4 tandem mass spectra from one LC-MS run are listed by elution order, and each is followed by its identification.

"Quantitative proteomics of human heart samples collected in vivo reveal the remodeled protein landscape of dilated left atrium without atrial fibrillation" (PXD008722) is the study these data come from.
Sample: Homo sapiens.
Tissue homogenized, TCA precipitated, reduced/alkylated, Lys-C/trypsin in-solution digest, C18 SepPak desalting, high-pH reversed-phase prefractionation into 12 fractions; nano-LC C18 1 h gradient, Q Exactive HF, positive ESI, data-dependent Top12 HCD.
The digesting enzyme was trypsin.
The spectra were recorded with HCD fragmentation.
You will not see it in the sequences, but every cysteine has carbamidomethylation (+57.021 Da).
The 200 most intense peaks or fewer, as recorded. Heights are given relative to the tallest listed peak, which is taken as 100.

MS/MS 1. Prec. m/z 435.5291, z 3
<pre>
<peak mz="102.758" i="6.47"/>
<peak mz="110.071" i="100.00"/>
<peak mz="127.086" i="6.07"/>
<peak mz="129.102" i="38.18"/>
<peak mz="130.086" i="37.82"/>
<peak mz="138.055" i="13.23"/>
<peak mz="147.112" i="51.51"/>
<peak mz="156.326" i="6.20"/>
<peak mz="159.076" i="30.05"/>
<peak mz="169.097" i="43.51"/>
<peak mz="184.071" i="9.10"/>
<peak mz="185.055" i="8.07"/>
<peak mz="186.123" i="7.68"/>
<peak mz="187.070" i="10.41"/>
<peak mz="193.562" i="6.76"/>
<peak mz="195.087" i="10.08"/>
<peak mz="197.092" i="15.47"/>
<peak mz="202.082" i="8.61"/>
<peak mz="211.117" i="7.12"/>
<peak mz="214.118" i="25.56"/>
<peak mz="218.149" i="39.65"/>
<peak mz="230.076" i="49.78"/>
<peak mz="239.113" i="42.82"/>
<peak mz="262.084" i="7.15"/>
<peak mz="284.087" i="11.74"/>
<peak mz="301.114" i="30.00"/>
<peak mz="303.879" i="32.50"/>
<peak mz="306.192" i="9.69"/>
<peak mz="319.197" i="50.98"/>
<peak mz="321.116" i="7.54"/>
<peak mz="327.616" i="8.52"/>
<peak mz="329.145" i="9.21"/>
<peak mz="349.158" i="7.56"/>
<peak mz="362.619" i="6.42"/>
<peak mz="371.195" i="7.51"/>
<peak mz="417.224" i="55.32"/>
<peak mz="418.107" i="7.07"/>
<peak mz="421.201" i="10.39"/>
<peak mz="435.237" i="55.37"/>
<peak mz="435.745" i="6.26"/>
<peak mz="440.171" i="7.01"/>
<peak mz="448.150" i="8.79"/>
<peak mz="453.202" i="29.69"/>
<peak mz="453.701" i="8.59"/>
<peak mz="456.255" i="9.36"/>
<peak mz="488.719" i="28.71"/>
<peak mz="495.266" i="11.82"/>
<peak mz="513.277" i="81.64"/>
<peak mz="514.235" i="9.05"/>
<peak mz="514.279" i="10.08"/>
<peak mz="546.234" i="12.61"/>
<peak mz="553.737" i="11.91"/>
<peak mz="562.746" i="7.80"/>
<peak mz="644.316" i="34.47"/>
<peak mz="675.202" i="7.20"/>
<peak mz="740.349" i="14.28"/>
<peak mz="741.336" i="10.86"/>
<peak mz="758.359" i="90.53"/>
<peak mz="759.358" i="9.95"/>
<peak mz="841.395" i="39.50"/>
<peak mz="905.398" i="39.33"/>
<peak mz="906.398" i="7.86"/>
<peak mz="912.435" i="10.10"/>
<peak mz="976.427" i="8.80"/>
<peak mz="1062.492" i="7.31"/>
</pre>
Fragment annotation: y1 +K = 147.112, y2 +A = 218.149, y3 +T = 319.197, y4 +H = 456.255, y5 +G = 513.277, y6 +M = 644.316, y7 +N = 758.359, y8 +M(+15.99) = 905.398, y8^2 = 453.202, y9 +A = 976.427, y9^2 = 488.719, y10^2 +D = 546.234, b2 +VN = 214.118, b3 +D = 329.145, y1-18 = 129.102, y1-17 = 130.086, y5-18 = 495.266, y7-18 = 740.349, y7-17 = 741.336, y8-64 = 841.395, y8-64^2 = 421.201, y9-64 = 912.435, y10-64^2 = 514.235, b2-17 = 197.092, a2 = 186.123, internal DA-28 = 159.076, internal DA = 187.070, internal GH = 195.087, internal ND-28 = 202.082, internal HT-28 = 211.117, internal ND = 230.076, internal HT = 239.113, internal M(+15.99)N = 262.084, internal NDA = 301.114, internal NMGH = 440.171, internal NDAM(+15.99) = 448.150, Imm-H = 110.071, y8^2 isotope = 453.701, y5 isotope = 514.279, y7 isotope = 759.358, y8 isotope = 906.398
Leading candidate: VNDAM(+15.99)NMGHTAK (0.99)

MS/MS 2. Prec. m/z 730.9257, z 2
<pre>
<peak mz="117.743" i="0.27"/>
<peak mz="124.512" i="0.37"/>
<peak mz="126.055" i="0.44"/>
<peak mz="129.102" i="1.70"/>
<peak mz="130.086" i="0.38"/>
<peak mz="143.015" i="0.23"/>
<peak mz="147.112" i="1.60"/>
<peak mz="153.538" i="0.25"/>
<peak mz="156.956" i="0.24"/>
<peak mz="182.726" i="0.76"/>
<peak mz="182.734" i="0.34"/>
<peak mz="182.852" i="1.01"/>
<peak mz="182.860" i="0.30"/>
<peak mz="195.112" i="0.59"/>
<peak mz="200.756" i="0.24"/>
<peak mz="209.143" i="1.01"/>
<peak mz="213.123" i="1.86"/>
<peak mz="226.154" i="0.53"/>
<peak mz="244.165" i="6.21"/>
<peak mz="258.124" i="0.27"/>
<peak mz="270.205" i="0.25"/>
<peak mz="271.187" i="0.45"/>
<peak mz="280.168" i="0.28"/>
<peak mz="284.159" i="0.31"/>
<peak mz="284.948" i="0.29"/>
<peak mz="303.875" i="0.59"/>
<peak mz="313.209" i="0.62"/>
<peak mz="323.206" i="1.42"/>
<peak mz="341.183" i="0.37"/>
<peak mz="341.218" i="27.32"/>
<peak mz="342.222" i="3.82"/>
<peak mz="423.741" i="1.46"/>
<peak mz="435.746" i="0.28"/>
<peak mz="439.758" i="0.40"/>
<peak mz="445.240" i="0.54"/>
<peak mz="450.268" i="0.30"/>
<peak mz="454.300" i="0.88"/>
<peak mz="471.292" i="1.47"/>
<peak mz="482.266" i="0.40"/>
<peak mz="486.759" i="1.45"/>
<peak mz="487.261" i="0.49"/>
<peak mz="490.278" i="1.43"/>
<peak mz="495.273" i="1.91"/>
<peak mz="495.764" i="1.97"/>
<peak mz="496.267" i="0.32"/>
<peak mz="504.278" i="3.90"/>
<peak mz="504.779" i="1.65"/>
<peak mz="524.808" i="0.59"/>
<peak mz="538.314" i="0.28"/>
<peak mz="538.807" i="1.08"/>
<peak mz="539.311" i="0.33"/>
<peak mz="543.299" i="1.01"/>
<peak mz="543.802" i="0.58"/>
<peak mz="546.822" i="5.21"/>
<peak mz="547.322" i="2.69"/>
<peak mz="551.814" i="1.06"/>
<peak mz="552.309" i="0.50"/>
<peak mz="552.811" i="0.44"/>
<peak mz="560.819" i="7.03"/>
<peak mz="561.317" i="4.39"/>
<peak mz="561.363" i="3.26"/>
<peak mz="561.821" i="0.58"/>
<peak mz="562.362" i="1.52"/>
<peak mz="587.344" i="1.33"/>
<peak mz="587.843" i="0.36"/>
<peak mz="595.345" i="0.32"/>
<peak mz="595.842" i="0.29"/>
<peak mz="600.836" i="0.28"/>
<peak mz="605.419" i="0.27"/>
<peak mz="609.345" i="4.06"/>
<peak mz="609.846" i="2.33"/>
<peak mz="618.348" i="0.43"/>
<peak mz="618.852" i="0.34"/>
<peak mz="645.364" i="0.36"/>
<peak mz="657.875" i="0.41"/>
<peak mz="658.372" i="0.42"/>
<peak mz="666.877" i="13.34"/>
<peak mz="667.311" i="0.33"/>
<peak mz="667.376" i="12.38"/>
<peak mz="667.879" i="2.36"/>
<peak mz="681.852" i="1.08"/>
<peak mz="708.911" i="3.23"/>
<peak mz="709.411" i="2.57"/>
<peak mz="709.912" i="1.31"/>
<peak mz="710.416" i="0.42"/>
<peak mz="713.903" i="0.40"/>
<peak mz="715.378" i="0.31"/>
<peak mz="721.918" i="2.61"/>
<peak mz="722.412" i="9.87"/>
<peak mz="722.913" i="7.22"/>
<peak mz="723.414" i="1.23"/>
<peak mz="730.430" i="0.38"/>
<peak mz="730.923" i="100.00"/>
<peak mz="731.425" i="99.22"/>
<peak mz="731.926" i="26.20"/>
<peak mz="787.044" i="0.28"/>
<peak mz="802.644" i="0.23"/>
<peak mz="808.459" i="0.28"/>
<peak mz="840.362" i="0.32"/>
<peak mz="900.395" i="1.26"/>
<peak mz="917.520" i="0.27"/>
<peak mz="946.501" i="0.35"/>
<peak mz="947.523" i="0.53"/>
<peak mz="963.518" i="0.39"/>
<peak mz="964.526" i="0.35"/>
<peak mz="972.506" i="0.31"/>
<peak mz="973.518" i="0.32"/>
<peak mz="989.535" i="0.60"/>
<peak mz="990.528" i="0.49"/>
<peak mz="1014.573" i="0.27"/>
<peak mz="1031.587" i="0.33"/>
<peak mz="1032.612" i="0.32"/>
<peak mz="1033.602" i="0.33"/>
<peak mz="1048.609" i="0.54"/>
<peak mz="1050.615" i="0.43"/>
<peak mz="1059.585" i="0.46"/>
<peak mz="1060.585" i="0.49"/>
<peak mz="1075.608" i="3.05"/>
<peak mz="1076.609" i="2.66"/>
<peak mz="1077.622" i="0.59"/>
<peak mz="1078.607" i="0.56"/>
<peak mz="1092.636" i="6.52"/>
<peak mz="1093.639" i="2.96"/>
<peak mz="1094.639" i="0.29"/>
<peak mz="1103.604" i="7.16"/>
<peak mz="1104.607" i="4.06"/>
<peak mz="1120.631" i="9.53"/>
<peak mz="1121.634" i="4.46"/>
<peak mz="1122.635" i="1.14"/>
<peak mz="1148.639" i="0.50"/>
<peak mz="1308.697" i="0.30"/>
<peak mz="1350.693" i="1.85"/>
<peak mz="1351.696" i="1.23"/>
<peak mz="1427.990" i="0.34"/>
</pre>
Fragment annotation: y1 +K = 147.112, y2 +P = 244.165, y3 +P = 341.218, y4 +I = 454.300, y10 = 1148.639, b2 +RR = 313.209, b3 +H = 450.268, b8^2 = 504.278, b9 +I = 1120.631, b9^2 = 560.819, b10^2 +P = 609.345, b11^2 +P = 657.875, y1-18 = 129.102, y1-17 = 130.086, y2-18 = 226.154, y3-18 = 323.206, b7-17^2 = 445.240, b8-18 = 989.535, b8-18^2 = 495.273, b8-17^2 = 495.764, b9-17 = 1103.604, b9-18^2 = 551.814, b10-17^2 = 600.836, a9 = 1092.636, precursor-18^2 = 721.918, precursor-17^2 = 722.412, precursor^2 = 730.923, internal PP = 195.112, y3 isotope = 342.222, b8-17^2 isotope = 496.267, b8^2 isotope = 504.779, b9^2 isotope = 561.317, b9^2 2nd isotope = 561.821, b10^2 isotope = 609.846, b11^2 isotope = 658.372, precursor-17^2 isotope = 722.913, precursor-17^2 2nd isotope = 723.414, precursor^2 isotope = 731.425, precursor^2 2nd isotope = 731.926, a9 isotope = 1093.639, a9 2nd isotope = 1094.639, b9-17 isotope = 1104.607, b9 isotope = 1121.634, b9 2nd isotope = 1122.635
Leading candidate: RRHQQTVTIPPK (0.99)

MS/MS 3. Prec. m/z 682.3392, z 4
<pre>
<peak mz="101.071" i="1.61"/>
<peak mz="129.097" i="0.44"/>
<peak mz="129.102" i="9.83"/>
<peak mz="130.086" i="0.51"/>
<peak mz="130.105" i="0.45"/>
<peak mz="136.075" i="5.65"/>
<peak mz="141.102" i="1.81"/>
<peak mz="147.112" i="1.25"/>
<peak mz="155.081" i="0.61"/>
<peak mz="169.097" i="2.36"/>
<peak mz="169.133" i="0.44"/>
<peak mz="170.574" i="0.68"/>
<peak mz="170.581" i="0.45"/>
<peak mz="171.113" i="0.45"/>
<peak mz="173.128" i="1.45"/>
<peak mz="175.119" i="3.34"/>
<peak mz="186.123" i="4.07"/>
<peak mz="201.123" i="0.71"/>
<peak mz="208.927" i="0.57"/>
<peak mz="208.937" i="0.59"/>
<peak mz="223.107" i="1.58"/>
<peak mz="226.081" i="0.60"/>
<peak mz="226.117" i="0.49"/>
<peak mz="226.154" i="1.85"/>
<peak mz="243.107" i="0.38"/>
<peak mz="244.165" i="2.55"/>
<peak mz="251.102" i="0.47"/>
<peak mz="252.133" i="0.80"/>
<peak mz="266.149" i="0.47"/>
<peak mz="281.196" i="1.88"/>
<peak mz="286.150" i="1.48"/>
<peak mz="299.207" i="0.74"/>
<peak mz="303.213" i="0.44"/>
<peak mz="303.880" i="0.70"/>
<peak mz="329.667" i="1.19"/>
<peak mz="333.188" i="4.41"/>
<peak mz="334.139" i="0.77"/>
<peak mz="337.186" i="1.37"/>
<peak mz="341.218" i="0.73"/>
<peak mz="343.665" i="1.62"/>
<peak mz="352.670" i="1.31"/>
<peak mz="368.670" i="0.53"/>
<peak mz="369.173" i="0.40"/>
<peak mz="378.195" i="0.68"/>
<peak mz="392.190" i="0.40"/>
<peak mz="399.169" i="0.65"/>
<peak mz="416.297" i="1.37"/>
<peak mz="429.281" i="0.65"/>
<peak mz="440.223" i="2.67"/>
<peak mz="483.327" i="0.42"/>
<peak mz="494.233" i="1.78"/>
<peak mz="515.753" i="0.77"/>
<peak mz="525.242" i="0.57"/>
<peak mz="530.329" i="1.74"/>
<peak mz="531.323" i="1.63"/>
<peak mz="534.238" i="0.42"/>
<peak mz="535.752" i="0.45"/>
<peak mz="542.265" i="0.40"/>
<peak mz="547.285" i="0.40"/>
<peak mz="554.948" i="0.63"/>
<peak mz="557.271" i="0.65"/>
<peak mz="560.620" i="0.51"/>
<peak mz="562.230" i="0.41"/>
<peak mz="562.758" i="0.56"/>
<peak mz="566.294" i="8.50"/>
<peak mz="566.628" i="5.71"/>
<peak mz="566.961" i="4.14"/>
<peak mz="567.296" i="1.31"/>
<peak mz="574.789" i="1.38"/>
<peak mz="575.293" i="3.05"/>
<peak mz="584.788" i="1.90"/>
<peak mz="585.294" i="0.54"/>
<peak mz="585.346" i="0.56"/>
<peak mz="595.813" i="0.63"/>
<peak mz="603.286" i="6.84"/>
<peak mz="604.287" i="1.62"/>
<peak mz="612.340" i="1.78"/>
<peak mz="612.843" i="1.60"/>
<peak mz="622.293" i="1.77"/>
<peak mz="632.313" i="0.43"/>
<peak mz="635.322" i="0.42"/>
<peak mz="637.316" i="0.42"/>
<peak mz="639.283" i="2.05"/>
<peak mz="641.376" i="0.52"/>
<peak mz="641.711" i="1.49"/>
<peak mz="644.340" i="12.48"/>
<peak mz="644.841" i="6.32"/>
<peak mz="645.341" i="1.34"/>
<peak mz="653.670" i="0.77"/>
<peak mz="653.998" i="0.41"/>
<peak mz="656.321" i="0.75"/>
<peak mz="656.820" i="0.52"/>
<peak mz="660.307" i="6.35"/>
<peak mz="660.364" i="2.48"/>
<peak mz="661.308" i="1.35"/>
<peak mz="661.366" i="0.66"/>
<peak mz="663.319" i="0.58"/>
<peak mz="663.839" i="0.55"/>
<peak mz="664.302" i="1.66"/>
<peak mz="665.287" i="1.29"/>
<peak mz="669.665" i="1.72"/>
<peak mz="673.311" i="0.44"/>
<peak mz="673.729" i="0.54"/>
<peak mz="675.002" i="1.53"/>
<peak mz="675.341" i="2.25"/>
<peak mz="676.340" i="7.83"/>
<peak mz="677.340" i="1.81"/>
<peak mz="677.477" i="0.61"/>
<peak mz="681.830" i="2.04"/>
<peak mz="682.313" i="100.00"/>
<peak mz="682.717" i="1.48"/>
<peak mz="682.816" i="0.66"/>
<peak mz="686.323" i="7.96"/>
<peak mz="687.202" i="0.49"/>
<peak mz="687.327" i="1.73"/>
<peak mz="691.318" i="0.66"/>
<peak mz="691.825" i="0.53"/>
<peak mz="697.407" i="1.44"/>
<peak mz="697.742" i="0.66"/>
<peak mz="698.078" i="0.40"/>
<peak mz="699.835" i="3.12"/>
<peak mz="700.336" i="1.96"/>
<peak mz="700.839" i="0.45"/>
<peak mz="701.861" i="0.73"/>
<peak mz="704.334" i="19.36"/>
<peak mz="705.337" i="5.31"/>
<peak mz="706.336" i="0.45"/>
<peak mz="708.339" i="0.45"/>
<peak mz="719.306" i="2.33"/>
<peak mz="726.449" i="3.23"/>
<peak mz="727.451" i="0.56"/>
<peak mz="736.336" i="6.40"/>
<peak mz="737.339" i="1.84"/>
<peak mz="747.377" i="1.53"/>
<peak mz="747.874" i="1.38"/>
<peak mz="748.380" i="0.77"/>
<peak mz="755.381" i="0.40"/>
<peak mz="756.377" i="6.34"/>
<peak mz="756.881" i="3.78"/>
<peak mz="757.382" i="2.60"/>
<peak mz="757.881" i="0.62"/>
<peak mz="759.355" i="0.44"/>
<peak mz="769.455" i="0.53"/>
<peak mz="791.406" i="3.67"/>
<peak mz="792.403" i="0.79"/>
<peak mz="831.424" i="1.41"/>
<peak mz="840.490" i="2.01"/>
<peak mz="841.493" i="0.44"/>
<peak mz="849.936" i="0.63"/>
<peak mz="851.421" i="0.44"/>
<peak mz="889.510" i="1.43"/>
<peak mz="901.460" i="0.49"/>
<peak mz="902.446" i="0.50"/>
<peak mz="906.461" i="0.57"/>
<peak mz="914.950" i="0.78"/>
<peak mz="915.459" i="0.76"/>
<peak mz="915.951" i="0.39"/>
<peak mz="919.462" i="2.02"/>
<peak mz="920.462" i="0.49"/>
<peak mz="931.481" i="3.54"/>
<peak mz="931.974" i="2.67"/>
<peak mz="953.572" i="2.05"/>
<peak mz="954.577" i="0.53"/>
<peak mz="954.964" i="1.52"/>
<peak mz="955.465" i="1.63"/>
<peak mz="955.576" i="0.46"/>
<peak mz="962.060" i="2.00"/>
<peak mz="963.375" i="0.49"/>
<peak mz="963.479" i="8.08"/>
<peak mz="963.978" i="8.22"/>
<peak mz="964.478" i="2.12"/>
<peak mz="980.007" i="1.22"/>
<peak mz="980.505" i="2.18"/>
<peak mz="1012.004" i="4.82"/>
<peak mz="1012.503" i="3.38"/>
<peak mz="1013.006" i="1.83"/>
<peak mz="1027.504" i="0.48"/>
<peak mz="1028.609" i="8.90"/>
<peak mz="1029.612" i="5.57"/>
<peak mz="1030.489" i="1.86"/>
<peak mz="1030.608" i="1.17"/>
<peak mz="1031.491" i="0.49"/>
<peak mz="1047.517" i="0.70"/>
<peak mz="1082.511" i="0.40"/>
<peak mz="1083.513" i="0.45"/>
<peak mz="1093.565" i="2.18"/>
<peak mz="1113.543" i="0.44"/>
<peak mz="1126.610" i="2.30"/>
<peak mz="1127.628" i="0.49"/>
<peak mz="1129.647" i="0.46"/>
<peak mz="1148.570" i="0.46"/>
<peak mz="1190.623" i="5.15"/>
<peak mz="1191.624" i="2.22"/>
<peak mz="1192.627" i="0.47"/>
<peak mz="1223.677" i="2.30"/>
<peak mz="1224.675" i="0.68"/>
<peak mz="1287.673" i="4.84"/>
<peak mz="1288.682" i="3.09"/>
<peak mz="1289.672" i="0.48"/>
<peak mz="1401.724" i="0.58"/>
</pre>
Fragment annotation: y1 +K = 147.112, y4 +GPK = 429.281, y5 +T = 530.329, y7 +PV = 726.449, y8 +Y = 889.510, y10 +GM(+15.99) = 1093.565, y10^2 = 547.285, y11 +P = 1190.623, y11^2 = 595.813, y12 +P = 1287.673, y12^2 = 644.340, y13 +N = 1401.724, y18^2 = 914.950, y19^2 +P = 963.479, y20^2 +P = 1012.004, y20^3 = 675.002, b2 +RE = 286.150, b4 +PG = 440.223, b5 +Y = 603.286, b6 +T = 704.334, b6^2 = 352.670, b11 = 1083.513, b11^2 = 542.265, b13^2 +NQ = 663.319, y1-18 = 129.102, y1-17 = 130.086, y12-64 = 1223.677, y12-64^2 = 612.340, y19-64^2 = 931.481, y19-17^2 = 954.964, y20-64^2 = 980.007, b6-18 = 686.323, b6-18^2 = 343.665, b7-18^2 = 392.190, a5 = 575.293, a6 = 676.340, internal PG = 155.081, internal VT-28 = 173.128, internal VT = 201.123, internal PGA = 226.117, internal PK = 226.154, internal NQ = 243.107, internal PPG = 252.133, internal PPGM(+15.99) = 399.169, internal PPGAGN = 494.233, internal PGAGNQ = 525.242, internal PPGM(+15.99)Y = 562.230, Imm-Q = 101.071, Imm-Y = 136.075, y1-18 isotope = 130.105, b5 isotope = 604.287, y12-64^2 isotope = 612.843, y12^2 isotope = 644.841, y12^2 2nd isotope = 645.341, y20^3 isotope = 675.341, a6 isotope = 677.340, b6-18 isotope = 687.327, b6 isotope = 705.337, b6 2nd isotope = 706.336, y7 isotope = 727.451, y18^2 isotope = 915.459, y19-64^2 isotope = 931.974, y19-17^2 isotope = 955.465, y19^2 isotope = 963.978, y19^2 2nd isotope = 964.478, y20-64^2 isotope = 980.505, y20^2 isotope = 1012.503, y20^2 2nd isotope = 1013.006, y11 isotope = 1191.624, y11 2nd isotope = 1192.627, y12-64 isotope = 1224.675, y12 isotope = 1288.682
Leading candidate: REPGYTPPGAGNQNPPGM(+15.99)YPVTGPKK (0.95)

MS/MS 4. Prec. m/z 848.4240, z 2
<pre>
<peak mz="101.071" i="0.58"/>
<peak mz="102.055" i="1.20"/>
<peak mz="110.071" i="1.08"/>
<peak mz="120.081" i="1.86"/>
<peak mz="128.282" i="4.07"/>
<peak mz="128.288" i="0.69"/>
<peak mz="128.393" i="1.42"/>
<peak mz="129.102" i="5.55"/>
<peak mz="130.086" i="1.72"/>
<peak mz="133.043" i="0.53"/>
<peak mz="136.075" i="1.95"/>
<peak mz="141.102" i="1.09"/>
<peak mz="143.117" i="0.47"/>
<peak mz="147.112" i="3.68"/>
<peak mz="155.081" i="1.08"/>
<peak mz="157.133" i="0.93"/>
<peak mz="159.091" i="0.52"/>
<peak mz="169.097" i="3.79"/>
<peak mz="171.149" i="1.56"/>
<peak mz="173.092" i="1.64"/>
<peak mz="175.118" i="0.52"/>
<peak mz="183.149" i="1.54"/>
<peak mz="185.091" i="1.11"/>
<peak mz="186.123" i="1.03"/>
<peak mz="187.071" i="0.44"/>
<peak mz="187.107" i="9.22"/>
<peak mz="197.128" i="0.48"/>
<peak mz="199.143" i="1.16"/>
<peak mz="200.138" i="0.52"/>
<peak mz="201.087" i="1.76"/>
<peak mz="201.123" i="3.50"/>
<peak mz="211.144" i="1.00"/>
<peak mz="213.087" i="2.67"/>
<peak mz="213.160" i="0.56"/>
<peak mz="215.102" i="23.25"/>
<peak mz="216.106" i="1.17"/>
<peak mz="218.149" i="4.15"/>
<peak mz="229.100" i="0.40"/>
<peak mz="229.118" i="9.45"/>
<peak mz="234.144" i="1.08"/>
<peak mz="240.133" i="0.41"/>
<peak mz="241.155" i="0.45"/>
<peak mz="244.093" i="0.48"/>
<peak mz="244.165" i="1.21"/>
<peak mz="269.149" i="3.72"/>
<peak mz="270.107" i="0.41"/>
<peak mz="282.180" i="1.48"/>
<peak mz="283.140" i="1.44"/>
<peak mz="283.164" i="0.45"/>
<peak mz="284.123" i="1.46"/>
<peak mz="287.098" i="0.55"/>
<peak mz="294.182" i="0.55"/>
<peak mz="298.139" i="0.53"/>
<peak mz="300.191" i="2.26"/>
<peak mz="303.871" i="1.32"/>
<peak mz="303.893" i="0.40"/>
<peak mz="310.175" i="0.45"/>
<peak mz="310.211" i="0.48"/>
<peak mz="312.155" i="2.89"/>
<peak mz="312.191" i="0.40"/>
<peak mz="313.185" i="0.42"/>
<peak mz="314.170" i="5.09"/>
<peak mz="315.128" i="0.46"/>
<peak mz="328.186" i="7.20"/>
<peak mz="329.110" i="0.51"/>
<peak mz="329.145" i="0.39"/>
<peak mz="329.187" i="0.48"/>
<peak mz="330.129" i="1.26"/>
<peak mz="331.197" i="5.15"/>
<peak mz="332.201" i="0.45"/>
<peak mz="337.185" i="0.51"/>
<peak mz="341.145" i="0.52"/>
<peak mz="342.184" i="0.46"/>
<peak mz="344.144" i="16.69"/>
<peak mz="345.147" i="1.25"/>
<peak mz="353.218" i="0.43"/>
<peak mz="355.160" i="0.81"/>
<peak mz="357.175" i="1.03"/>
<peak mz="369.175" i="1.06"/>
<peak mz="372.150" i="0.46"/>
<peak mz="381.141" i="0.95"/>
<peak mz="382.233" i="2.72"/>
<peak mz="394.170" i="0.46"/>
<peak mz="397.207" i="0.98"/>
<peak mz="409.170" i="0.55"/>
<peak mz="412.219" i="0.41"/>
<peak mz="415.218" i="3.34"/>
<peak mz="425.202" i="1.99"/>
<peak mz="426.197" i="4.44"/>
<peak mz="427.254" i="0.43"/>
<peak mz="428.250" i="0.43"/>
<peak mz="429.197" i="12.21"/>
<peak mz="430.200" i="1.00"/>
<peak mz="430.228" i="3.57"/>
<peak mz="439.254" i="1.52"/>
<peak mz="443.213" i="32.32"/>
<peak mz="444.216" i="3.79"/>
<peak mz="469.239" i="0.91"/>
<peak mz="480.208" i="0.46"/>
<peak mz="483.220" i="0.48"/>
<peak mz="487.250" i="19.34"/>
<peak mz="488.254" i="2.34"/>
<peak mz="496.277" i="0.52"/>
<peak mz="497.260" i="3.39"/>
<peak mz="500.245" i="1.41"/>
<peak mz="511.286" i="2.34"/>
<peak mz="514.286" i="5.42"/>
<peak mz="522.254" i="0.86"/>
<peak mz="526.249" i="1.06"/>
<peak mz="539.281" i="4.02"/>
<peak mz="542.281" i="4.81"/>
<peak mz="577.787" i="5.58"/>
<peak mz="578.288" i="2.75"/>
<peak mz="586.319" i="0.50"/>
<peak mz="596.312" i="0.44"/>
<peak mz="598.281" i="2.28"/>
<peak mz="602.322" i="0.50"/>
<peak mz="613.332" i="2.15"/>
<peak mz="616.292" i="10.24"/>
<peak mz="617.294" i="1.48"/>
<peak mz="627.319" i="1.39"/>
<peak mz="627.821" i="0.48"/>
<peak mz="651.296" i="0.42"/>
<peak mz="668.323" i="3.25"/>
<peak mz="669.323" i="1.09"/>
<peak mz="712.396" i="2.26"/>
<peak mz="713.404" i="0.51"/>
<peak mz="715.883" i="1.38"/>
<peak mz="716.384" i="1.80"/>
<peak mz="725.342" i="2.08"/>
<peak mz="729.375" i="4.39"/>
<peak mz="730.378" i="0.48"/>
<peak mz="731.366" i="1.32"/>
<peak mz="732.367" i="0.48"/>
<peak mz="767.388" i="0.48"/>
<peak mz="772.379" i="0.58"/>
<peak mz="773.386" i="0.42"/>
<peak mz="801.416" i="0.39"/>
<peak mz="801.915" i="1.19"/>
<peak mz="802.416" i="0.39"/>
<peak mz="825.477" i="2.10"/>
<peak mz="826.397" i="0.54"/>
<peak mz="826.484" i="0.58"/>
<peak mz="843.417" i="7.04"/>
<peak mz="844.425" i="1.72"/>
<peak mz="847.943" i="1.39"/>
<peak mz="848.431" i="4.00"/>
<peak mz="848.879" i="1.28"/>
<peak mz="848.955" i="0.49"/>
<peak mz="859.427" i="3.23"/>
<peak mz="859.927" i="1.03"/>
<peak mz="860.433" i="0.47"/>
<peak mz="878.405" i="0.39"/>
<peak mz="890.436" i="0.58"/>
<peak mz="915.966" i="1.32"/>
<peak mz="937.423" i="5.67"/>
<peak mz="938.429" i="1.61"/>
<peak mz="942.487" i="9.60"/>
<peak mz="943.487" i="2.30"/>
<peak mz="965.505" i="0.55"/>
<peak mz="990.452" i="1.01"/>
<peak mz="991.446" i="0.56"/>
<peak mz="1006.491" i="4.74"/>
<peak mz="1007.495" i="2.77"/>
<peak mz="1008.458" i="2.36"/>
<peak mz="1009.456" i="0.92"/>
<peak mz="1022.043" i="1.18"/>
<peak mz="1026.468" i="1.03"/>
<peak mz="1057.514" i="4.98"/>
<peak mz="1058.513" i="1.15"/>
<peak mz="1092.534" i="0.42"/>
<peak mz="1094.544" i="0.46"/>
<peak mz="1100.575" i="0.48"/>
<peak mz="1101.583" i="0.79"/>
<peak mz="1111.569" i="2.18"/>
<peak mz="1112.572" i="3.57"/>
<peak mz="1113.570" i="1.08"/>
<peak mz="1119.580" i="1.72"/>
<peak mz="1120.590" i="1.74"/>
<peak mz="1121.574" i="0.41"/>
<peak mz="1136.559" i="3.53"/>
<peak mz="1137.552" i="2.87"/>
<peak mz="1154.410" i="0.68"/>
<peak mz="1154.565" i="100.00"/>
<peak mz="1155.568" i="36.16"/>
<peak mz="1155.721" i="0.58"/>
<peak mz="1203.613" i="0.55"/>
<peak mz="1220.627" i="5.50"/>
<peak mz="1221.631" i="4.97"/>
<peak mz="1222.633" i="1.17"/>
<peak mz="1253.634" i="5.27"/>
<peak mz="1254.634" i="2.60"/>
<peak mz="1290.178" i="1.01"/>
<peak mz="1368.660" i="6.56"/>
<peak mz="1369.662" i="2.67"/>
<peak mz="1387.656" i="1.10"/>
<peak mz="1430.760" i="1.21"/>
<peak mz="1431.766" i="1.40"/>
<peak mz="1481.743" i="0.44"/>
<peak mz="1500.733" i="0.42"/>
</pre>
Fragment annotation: y1 +K = 147.112, y2 +A = 218.149, y4 +PD = 430.228, y5 +G = 487.250, y6 +E = 616.292, y7 +I = 729.375, y8 +N = 843.417, y9 +V = 942.487, y10 +D = 1057.514, y11 +P = 1154.565, y11^2 = 577.787, y12 +V = 1253.634, y12^2 = 627.319, y13 +D = 1368.660, y14 +I = 1481.743, b2 +VD = 215.102, b3 +I = 328.186, b4 +D = 443.213, b5 +V = 542.281, y1-18 = 129.102, y1-17 = 130.086, y2-18 = 200.138, y2-17 = 201.123, y4-18 = 412.219, y5-18 = 469.239, y6-18 = 598.281, y8-17 = 826.397, y11-18 = 1136.559, b3-18 = 310.175, b4-18 = 425.202, a2 = 187.107, a3 = 300.191, a4 = 415.218, a5 = 514.286, internal GP = 155.081, internal PD-28 = 185.091, internal EG = 187.071, internal VP = 197.128, internal PD = 213.087, internal DI = 229.118, internal GPD = 270.107, internal EGP = 284.123, internal DVP = 312.155, internal DVN = 329.145, internal GPDA = 341.145, internal DID = 344.144, internal NIE = 357.175, internal IEGP = 397.207, internal PDVN = 426.197, internal PDVNI = 539.281, internal PDVNIE = 668.323, Imm-E = 102.055, b2 isotope = 216.106, b3 isotope = 329.187, internal DID isotope = 345.147, b4 isotope = 444.216, y5 isotope = 488.254, y11^2 isotope = 578.288, y6 isotope = 617.294, y12^2 isotope = 627.821, internal PDVNIE isotope = 669.323, y7 isotope = 730.378, y8 isotope = 844.425, y9 isotope = 943.487, y10 isotope = 1058.513, y11 isotope = 1155.568, y12 isotope = 1254.634, y13 isotope = 1369.662
Leading candidate: VDIDVPDVNIEGPDAK (0.90)